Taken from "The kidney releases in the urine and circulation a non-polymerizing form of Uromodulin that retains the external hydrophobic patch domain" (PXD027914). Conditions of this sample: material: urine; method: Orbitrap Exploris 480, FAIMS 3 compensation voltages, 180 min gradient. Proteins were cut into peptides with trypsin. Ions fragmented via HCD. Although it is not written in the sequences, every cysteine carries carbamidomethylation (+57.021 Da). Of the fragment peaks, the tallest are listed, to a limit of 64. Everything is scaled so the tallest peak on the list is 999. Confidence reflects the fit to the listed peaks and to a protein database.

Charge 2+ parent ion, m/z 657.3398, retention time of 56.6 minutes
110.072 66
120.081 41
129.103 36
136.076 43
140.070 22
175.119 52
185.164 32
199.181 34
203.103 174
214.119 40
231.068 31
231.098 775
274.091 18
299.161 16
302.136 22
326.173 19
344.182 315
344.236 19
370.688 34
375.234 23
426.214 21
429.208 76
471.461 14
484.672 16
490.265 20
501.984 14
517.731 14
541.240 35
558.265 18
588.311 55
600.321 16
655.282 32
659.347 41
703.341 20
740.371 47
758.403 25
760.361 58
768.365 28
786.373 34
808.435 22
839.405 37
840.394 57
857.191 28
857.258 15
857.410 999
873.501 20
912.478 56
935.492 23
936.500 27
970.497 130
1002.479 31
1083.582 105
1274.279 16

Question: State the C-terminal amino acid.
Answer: Alanine, i.e. A.

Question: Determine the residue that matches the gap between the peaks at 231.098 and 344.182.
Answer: That is a gap of 113.084, so it matches leucine or isoleucine (L/I) (residue mass 113.084).

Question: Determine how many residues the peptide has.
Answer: Peptide length = 12 residues.

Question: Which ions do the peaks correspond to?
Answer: y5 (588.311), y6 (703.341), y7 (760.361), y8 (857.410), y8++ (429.208), y9 (970.497), y10 (1083.582), b2 (231.098), b3 (344.182), y8-H2O (839.405), b3-H2O (326.173), a2 (203.103), int PGDRD (541.240), int PGDRDN (655.282)

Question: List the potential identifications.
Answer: TELLPGDRDNLA, probability 0.99

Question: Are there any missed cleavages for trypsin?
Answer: Total missed: 1 (after R8).